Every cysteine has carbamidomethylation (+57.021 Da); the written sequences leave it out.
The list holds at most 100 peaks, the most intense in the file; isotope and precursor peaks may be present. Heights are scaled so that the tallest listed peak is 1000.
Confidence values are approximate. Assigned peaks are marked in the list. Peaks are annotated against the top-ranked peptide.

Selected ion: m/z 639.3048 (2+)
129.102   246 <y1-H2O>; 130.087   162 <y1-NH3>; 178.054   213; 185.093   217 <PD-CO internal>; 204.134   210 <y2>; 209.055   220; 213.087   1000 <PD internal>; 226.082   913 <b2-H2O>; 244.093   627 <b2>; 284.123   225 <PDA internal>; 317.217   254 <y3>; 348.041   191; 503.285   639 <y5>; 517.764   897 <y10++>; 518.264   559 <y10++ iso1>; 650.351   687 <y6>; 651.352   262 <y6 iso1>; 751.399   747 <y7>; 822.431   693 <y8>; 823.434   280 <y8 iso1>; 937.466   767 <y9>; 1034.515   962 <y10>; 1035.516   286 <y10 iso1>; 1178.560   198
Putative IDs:
  ENPDATFGELGK (0.99)
Modified residues: none; Formula: C55H84N14O21; Theoretical neutral mass: 1276.5935 Da; Error: +1.2 ppm; Share of listed intensity explained: 93%; Backbone bonds with an ion: 8 of 11

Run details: Experimental condition: organism: Medusavirus; material: purified virus particles; extract: whole virion proteins, tryptic digest; genome: AP018495. The protease here was trypsin. Spectra from Q Exactive Plus.